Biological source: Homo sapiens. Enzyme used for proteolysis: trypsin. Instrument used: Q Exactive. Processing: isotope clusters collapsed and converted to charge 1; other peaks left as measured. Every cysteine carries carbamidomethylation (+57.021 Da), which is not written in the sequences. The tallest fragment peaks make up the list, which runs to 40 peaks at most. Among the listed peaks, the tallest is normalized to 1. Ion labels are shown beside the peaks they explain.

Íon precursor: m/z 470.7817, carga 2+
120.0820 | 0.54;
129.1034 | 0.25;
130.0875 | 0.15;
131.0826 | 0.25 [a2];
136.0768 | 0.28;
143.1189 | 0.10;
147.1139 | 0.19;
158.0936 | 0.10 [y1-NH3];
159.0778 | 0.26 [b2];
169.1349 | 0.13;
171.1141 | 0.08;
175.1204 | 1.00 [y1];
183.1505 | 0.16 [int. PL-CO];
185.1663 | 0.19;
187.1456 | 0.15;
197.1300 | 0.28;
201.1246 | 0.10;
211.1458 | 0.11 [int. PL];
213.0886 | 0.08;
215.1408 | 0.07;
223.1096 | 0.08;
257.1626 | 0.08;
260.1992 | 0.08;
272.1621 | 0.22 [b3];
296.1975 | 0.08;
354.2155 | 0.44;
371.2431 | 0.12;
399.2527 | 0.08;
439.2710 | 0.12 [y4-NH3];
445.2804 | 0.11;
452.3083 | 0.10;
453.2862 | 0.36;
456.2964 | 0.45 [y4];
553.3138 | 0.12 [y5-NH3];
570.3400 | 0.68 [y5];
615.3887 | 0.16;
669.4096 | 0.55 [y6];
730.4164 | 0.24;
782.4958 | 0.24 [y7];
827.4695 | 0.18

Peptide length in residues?
The peptide is 9 residues long.

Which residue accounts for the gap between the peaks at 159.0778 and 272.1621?
The residue mass of leucine or isoleucine (L/I) is 113.0841, which matches the gap of 113.0843.

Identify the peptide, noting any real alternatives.
SALVNPLAR 99%

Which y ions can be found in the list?
y1, y4, y5, y6 and y7.

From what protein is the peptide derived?
Protein transport protein Sec16A (SEC16A, O15027), residues 331 to 339.

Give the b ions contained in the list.
b2 and b3.

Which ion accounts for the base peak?
m/z 175.1204 is due to y1, that is, the last residue (R), charge 1+.